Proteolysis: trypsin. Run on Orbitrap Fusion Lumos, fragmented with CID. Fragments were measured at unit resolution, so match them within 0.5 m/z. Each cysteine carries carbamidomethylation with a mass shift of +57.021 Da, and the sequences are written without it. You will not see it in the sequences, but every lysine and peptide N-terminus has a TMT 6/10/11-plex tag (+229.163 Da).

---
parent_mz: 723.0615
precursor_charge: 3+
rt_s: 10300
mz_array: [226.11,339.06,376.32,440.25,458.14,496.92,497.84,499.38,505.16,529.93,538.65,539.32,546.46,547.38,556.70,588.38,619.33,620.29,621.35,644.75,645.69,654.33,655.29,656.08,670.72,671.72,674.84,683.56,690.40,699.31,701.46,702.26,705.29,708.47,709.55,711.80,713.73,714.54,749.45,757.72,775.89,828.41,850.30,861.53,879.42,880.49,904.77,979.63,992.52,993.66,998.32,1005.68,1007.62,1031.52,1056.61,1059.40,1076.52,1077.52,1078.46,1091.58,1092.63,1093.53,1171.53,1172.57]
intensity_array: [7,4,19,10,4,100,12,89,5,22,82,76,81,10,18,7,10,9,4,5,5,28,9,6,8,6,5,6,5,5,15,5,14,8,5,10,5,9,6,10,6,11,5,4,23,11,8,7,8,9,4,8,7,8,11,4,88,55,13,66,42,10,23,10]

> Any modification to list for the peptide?
No, none to report.

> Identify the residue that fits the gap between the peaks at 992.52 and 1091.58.
The peaks are 99.06 apart, matching valine (V) with residue mass 99.07.

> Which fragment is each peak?
496.92: b7++, 1076.52: y7+, 538.65: y7++, 546.46: b8++, 1091.58: b8+, 1077.52: y7+ 13C, 1092.63: b8+ 13C, 654.33: b4+, 879.42: b6+, 529.93: y7-H2O++, 376.32: y1+, 880.49: b6+ 13C, 757.72: y11++, 440.25: b2-H2O+ or b6++, 655.29: b4+ 13C, 620.29: y3+, 992.52: b7+, 588.38: y8++, 749.45: y4+, 505.16: y2+, 644.75: y9++, 850.30: y5+, 458.14: b2+, 621.35: y3+ 13C, 861.53: b6-H2O+

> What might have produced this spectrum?
PMPVPQLVPETEDEK
Estimated probability: 99%

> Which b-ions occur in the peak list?
b2, b4, b6, b7 and b8.

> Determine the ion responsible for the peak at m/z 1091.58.
The ion b8+ accounts for m/z 1091.58: the first 8 residues (PMPVPQLV), charge 1+.

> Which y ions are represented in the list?
y1, y2, y3, y4, y5, y7, y8, y9 and y11.